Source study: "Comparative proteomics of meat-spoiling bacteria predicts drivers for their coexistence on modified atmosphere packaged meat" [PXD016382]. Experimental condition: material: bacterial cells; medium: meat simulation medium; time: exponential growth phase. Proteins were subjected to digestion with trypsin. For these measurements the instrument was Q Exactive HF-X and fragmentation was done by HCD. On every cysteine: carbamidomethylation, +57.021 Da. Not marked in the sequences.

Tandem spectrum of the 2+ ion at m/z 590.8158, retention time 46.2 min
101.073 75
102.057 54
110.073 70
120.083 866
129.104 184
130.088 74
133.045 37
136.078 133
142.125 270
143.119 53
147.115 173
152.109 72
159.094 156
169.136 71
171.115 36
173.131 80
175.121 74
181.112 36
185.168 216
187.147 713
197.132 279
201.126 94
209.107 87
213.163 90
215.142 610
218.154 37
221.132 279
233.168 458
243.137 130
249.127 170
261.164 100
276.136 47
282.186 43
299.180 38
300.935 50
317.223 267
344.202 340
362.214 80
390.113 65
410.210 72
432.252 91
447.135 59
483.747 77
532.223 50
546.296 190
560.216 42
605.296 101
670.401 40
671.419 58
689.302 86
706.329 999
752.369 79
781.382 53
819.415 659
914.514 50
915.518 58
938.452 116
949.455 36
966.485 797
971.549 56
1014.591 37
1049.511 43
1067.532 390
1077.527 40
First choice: ITFICNDGLK
Reliability: very high
Elemental formula: C52H85N13O16S; Mass error: +18.0 ppm; Intensity explained: 75%; Observed mass: 1179.617 Da
Peak identities:
y6: 706.329
immonium F: 120.083
y8: 966.485
a2: 187.147
y7: 819.415
b2: 215.142
internal FI-CO: 233.168
y9: 1067.532
b3-H2O: 344.202
b2-H2O: 197.132
internal TF-CO: 221.132
y3: 317.223
y5: 546.296
y1-H2O: 129.104
y1: 147.115
internal TF: 249.127
internal FI: 261.164
y4: 432.252
y6-NH3: 689.302
b3: 362.214
y8^2: 483.747
y1-NH3: 130.088
y7^2: 410.210
internal CND: 390.113
internal CNDG: 447.135
internal GL-CO: 143.119
immonium C(cam): 133.045
internal GL: 171.115
y8-NH3: 949.455